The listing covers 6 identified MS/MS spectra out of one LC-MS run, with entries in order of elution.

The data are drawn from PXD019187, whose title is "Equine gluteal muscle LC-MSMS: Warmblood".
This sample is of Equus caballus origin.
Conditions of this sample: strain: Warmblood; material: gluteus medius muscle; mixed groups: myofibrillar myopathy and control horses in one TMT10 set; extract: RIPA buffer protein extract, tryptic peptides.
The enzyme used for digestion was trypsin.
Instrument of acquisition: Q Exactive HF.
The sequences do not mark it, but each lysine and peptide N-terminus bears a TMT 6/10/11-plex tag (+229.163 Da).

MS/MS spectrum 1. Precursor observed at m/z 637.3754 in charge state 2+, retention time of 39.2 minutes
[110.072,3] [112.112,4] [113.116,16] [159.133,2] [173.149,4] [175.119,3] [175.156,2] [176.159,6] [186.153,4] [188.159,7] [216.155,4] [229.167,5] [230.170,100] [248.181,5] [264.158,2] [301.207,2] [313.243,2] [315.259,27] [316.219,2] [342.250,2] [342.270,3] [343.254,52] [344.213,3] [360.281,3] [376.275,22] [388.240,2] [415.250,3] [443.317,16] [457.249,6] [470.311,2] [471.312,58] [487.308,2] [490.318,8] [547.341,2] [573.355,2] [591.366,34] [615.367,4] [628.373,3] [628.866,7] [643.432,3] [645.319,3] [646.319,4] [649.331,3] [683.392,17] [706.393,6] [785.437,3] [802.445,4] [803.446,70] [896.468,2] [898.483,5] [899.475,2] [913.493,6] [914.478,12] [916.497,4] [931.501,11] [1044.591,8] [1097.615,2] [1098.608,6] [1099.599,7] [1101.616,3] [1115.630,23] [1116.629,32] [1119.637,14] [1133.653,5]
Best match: LQPDTNK (0.99)
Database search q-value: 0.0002
What each peak is:
[110.072,3](?) [112.112,4](?) [113.116,16](?) [159.133,2](?) [173.149,4](?) [175.119,3](?) [175.156,2](?) [176.159,6](?) [186.153,4](?) [188.159,7](?) [216.155,4](?) [229.167,5](?) [230.170,100](tag ion) [248.181,5](?) [264.158,2](?) [301.207,2](?) [313.243,2](?) [315.259,27](a1) [316.219,2](?) [342.250,2](?) [342.270,3](?) [343.254,52](b1) [344.213,3](?) [360.281,3](?) [376.275,22](y1) [388.240,2](?) [415.250,3](?) [443.317,16](a2) [457.249,6](y6-H2O²⁺) [470.311,2](?) [471.312,58](b2) [487.308,2](?) [490.318,8](y2) [547.341,2](?) [573.355,2](y3-H2O) [591.366,34](y3) [615.367,4](?) [628.373,3](precursor-H2O²⁺) [628.866,7](precursor-NH3²⁺) [643.432,3](?) [645.319,3](?) [646.319,4](?) [649.331,3](?) [683.392,17](b4) [706.393,6](y4) [785.437,3](y5-H2O) [802.445,4](?) [803.446,70](y5) [896.468,2](?) [898.483,5](b6) [899.475,2](b6 13C) [913.493,6](y6-H2O) [914.478,12](y6-NH3) [916.497,4](?) [931.501,11](y6) [1044.591,8](?) [1097.615,2](?) [1098.608,6](?) [1099.599,7](?) [1101.616,3](?) [1115.630,23](?) [1116.629,32](?) [1119.637,14](?) [1133.653,5](?)

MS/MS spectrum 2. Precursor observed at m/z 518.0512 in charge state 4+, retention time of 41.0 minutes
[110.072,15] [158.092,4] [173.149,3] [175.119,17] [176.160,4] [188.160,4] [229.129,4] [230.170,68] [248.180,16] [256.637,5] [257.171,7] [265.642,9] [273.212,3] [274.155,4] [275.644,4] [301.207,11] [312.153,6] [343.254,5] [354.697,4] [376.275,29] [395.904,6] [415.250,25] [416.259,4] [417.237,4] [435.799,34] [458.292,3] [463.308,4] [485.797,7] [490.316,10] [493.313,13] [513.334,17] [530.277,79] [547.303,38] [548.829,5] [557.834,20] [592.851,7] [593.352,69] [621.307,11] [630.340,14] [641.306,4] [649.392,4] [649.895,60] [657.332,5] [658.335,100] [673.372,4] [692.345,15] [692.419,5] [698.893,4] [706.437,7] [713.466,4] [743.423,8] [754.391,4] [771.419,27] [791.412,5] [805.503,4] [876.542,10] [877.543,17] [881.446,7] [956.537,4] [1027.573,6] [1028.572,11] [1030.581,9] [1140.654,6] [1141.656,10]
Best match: ANDQILAEDKHK (0.99)
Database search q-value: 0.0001
What each peak is:
[110.072,15](H immonium) [158.092,4](?) [173.149,3](?) [175.119,17](?) [176.160,4](?) [188.160,4](?) [229.129,4](?) [230.170,68](tag ion) [248.180,16](?) [256.637,5](?) [257.171,7](y2²⁺) [265.642,9](?) [273.212,3](a1) [274.155,4](?) [275.644,4](?) [301.207,11](b1) [312.153,6](?) [343.254,5](?) [354.697,4](?) [376.275,29](y1) [395.904,6](y6³⁺) [415.250,25](b2) [416.259,4](b2 13C) [417.237,4](?) [435.799,34](y3²⁺) [458.292,3](?) [463.308,4](?) [485.797,7](?) [490.316,10](?) [493.313,13](y4²⁺) [513.334,17](y2) [530.277,79](b3) [547.303,38](?) [548.829,5](y5-H2O²⁺) [557.834,20](y5²⁺) [592.851,7](?) [593.352,69](y6²⁺) [621.307,11](?) [630.340,14](a4) [641.306,4](b4-NH3) [649.392,4](?) [649.895,60](y7²⁺) [657.332,5](?) [658.335,100](b4) [673.372,4](internal AEDK) [692.345,15](?) [692.419,5](?) [698.893,4](?) [706.437,7](y8²⁺) [713.466,4](?) [743.423,8](a5) [754.391,4](b5-NH3) [771.419,27](b5) [791.412,5](?) [805.503,4](?) [876.542,10](?) [877.543,17](?) [881.446,7](?) [956.537,4](?) [1027.573,6](?) [1028.572,11](?) [1030.581,9](?) [1140.654,6](?) [1141.656,10](?)

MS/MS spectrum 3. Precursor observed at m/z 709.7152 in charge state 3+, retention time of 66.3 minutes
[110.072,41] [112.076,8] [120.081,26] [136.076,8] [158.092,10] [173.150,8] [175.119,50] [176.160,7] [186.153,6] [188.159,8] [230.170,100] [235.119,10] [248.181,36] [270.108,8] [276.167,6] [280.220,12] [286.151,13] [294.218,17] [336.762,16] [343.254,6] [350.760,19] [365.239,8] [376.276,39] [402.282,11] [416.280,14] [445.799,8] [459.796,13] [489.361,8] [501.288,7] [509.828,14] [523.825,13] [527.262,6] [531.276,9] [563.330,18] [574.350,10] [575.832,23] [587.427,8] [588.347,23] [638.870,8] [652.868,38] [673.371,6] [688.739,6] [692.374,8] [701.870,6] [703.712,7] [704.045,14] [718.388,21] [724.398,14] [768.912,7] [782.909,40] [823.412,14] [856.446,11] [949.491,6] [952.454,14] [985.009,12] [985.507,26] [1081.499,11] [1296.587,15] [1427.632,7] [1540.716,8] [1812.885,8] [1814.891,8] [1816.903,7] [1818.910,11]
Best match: KLMSQEEMEFIQR (0.99)
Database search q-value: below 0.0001
What each peak is:
[110.072,41](?) [112.076,8](?) [120.081,26](F immonium) [136.076,8](?) [158.092,10](y1-NH3) [173.150,8](?) [175.119,50](y1) [176.160,7](?) [186.153,6](?) [188.159,8](?) [230.170,100](tag ion) [235.119,10](?) [248.181,36](?) [270.108,8](?) [276.167,6](?) [280.220,12](?) [286.151,13](y2-NH3) [294.218,17](b1²⁺) [336.762,16](?) [343.254,6](?) [350.760,19](b2²⁺) [365.239,8](?) [376.276,39](?) [402.282,11](?) [416.280,14](b3²⁺) [445.799,8](?) [459.796,13](b4²⁺) [489.361,8](?) [501.288,7](?) [509.828,14](?) [523.825,13](b5²⁺) [527.262,6](?) [531.276,9](?) [563.330,18](y4) [574.350,10](?) [575.832,23](?) [587.427,8](b1) [588.347,23](b6²⁺) [638.870,8](?) [652.868,38](b7²⁺) [673.371,6](?) [688.739,6](?) [692.374,8](y5) [701.870,6](?) [703.712,7](precursor-H2O³⁺) [704.045,14](precursor-NH3³⁺) [718.388,21](b8²⁺) [724.398,14](?) [768.912,7](?) [782.909,40](b9²⁺) [823.412,14](y6) [856.446,11](b10²⁺) [949.491,6](?) [952.454,14](y7) [985.009,12](?) [985.507,26](?) [1081.499,11](y8) [1296.587,15](y10) [1427.632,7](y11) [1540.716,8](y12) [1812.885,8](?) [1814.891,8](?) [1816.903,7](?) [1818.910,11](?)

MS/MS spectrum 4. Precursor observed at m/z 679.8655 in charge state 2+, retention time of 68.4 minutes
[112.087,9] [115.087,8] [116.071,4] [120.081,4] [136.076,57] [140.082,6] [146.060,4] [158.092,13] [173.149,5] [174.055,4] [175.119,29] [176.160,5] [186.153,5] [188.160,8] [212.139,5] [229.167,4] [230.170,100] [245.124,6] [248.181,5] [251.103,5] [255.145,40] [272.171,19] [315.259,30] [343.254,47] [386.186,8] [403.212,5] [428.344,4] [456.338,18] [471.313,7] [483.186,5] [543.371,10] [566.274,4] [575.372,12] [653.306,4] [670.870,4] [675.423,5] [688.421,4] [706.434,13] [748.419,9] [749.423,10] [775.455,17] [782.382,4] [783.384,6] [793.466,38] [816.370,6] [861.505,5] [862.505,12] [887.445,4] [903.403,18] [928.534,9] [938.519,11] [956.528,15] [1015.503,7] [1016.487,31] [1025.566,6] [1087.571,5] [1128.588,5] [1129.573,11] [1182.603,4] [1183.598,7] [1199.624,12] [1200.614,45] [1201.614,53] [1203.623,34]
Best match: LISYSYMPR (0.99)
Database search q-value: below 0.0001
What each peak is:
[112.087,9](R-NH3 immonium) [115.087,8](?) [116.071,4](?) [120.081,4](?) [136.076,57](Y immonium) [140.082,6](?) [146.060,4](?) [158.092,13](y1-NH3) [173.149,5](?) [174.055,4](?) [175.119,29](y1) [176.160,5](?) [186.153,5](?) [188.160,8](?) [212.139,5](?) [229.167,4](?) [230.170,100](tag ion) [245.124,6](?) [248.181,5](?) [251.103,5](internal SY) [255.145,40](y2-NH3) [272.171,19](y2) [315.259,30](a1) [343.254,47](b1) [386.186,8](y3-NH3) [403.212,5](y3) [428.344,4](a2) [456.338,18](b2) [471.313,7](?) [483.186,5](?) [543.371,10](b3) [566.274,4](y4) [575.372,12](?) [653.306,4](y5) [670.870,4](precursor-H2O²⁺) [675.423,5](?) [688.421,4](b4-H2O) [706.434,13](b4) [748.419,9](?) [749.423,10](?) [775.455,17](b5-H2O) [782.382,4](?) [783.384,6](?) [793.466,38](b5) [816.370,6](y6) [861.505,5](?) [862.505,12](?) [887.445,4](?) [903.403,18](y7) [928.534,9](a6) [938.519,11](b6-H2O) [956.528,15](b6) [1015.503,7](?) [1016.487,31](y8) [1025.566,6](?) [1087.571,5](b7) [1128.588,5](?) [1129.573,11](?) [1182.603,4](?) [1183.598,7](?) [1199.624,12](?) [1200.614,45](?) [1201.614,53](?) [1203.623,34](?)

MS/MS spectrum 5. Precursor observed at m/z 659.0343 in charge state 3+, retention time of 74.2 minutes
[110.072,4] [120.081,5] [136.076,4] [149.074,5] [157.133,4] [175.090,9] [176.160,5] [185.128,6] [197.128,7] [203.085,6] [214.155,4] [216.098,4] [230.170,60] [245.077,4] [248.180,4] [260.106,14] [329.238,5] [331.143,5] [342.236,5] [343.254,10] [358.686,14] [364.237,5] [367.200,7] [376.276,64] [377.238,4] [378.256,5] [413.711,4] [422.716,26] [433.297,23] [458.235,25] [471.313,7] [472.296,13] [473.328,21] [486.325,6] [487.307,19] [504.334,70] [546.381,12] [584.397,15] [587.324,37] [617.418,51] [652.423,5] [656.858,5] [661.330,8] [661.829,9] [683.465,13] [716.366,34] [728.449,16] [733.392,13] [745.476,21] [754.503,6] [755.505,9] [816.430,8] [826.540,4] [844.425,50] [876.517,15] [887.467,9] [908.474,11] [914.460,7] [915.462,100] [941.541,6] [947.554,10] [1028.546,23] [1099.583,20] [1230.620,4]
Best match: IEDEQALAMQLQK (0.99)
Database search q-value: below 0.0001
What each peak is:
[110.072,4](?) [120.081,5](?) [136.076,4](?) [149.074,5](?) [157.133,4](internal AL-CO) [175.090,9](internal AM-CO) [176.160,5](?) [185.128,6](internal AL) [197.128,7](?) [203.085,6](internal AM) [214.155,4](?) [216.098,4](?) [230.170,60](tag ion) [245.077,4](internal ED) [248.180,4](?) [260.106,14](internal MQ) [329.238,5](?) [331.143,5](internal AMQ) [342.236,5](?) [343.254,10](b1) [358.686,14](?) [364.237,5](?) [367.200,7](?) [376.276,64](y1) [377.238,4](?) [378.256,5](?) [413.711,4](?) [422.716,26](?) [433.297,23](?) [458.235,25](?) [471.313,7](?) [472.296,13](b2) [473.328,21](?) [486.325,6](y2-H2O) [487.307,19](y2-NH3) [504.334,70](y2) [546.381,12](?) [584.397,15](?) [587.324,37](b3) [617.418,51](y3) [652.423,5](?) [656.858,5](?) [661.330,8](?) [661.829,9](?) [683.465,13](?) [716.366,34](b4) [728.449,16](y4-NH3) [733.392,13](?) [745.476,21](y4) [754.503,6](?) [755.505,9](?) [816.430,8](a5) [826.540,4](?) [844.425,50](b5) [876.517,15](y5) [887.467,9](a6) [908.474,11](?) [914.460,7](?) [915.462,100](b6) [941.541,6](?) [947.554,10](y6) [1028.546,23](b7) [1099.583,20](b8) [1230.620,4](b9)
Likely co-fragmented peptide: ALGIVAATGVNTEIGK (3+, m/z 658.06): y2 433.297, b3 471.313, y3 546.381, b4 584.397, b5 683.465, b6 754.503

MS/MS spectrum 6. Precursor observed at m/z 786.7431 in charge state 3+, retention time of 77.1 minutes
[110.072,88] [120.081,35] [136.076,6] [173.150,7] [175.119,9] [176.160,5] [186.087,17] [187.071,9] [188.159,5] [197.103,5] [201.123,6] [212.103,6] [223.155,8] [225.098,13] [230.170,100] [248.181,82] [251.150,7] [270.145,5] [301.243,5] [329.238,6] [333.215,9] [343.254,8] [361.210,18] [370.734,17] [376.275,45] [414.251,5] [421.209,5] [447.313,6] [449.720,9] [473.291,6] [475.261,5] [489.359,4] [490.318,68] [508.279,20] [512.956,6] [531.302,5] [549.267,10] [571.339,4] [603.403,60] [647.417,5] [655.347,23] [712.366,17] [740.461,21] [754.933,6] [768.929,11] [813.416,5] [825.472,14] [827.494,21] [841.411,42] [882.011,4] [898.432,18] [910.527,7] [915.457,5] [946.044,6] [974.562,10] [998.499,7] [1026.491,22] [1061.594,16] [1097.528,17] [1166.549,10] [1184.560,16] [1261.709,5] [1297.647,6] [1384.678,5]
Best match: MFFGEGQASLSFSHLNK (0.99)
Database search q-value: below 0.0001
What each peak is:
[110.072,88](H immonium) [120.081,35](F immonium) [136.076,6](?) [173.150,7](?) [175.119,9](?) [176.160,5](?) [186.087,17](internal GQ) [187.071,9](internal GE) [188.159,5](?) [197.103,5](internal SH-CO) [201.123,6](internal SL) [212.103,6](?) [223.155,8](internal HL-CO) [225.098,13](internal SH) [230.170,100](tag ion) [248.181,82](?) [251.150,7](internal HL) [270.145,5](?) [301.243,5](?) [329.238,6](?) [333.215,9](a1) [343.254,8](?) [361.210,18](b1) [370.734,17](y4²⁺) [376.275,45](y1) [414.251,5](y5²⁺) [421.209,5](?) [447.313,6](?) [449.720,9](?) [473.291,6](y2-NH3) [475.261,5](?) [489.359,4](?) [490.318,68](y2) [508.279,20](b2) [512.956,6](?) [531.302,5](y7²⁺) [549.267,10](?) [571.339,4](?) [603.403,60](y3) [647.417,5](?) [655.347,23](b3) [712.366,17](b4) [740.461,21](y4) [754.933,6](?) [768.929,11](?) [813.416,5](a5) [825.472,14](?) [827.494,21](y5) [841.411,42](b5) [882.011,4](?) [898.432,18](b6) [910.527,7](?) [915.457,5](?) [946.044,6](?) [974.562,10](y6) [998.499,7](a7) [1026.491,22](b7) [1061.594,16](y7) [1097.528,17](b8) [1166.549,10](b9-H2O) [1184.560,16](b9) [1261.709,5](y9) [1297.647,6](b10) [1384.678,5](b11)